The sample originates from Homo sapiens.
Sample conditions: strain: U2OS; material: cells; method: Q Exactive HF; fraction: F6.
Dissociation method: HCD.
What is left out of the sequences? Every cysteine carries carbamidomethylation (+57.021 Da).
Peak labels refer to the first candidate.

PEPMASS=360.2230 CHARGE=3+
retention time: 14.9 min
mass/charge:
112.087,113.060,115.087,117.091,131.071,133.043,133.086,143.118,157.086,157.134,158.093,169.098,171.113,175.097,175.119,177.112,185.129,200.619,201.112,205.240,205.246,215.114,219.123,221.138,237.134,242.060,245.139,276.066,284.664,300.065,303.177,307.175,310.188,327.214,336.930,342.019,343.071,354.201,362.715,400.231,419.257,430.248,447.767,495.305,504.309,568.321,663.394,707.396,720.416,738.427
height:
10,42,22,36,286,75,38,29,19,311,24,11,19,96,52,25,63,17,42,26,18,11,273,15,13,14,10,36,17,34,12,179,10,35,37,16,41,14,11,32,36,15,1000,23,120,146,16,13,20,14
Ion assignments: y1+ +R 175.119 | y3+ +AG 303.177 | y4+ +P 400.231 | y4++ 200.619 | y6+ +PA 568.321 | y6++ 284.664 | y7++ +R 362.715 | y8++ +L 419.257 | y9++ +G 447.767 | y10++ +L 504.309 | b2+ +AL 185.129 | y1-NH3+ 158.093 | y2-NH3+ 215.114 | y7-NH3+ 707.396 | y7-NH3++ 354.201 | a2+ 157.134 | LG-CO internal 143.118 | PA internal 169.098 | LG internal 171.113 | GLR internal 327.214 | imm. R-NH3 112.087
First choice: ALGLRPAPAGR, probability 0.99
PTMs: none
Molecular formula: C47H83N17O12
Calculated monoisotopic mass: 1077.6407 Da
Precursor error: +6.0 ppm
Protein match: Ras/Rap GTPase-activating protein SynGAP (SYNGAP1, Q96PV0)
Species: Homo sapiens
Precursor neutral mass: 1077.647 Da
Residues whose order the peaks leave open: P6-A7, A9-G10